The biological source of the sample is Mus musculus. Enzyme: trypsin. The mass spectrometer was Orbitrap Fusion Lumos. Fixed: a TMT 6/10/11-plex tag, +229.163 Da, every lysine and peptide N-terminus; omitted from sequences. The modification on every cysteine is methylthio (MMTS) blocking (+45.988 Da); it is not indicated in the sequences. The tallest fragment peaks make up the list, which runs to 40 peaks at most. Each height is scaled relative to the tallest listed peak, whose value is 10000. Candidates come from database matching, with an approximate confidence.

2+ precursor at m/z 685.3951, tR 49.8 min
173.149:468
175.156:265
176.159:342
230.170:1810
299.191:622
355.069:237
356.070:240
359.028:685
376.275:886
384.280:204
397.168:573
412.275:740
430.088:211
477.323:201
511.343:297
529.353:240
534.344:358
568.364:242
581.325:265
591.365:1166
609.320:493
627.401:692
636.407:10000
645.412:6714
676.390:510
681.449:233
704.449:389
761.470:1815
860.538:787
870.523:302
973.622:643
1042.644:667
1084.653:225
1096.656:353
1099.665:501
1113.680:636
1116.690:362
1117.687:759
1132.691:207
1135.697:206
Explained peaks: 376.275 [y1]; 477.323 [y2]; 534.344 [y3]; 591.365 [y4]; 704.449 [y5]; 761.470 [y6]; 860.538 [y7]; 973.622 [y8]; 397.168 [b1]; 609.320 [b3]; 412.275 [b2-H3PO4]; 511.343 [b3-H3PO4]; 568.364 [b4-H3PO4]; 681.449 [b5-H3PO4]; 581.325 [a3]; 636.407 [precursor-H3PO4++]; 676.390 [precursor-H2O++]; 230.170 [tag ion]
Matches:
* S(+79.97)LVGLGGTK (99%)
Theoretical neutral mass: 1368.7784 Da
Share of listed intensity explained: 59%
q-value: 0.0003
From protein: Keratin, type II cytoskeletal 2 epidermal (KRT2, P35908)
Observed mass: 1368.776 Da
Order not shown by the fragments: none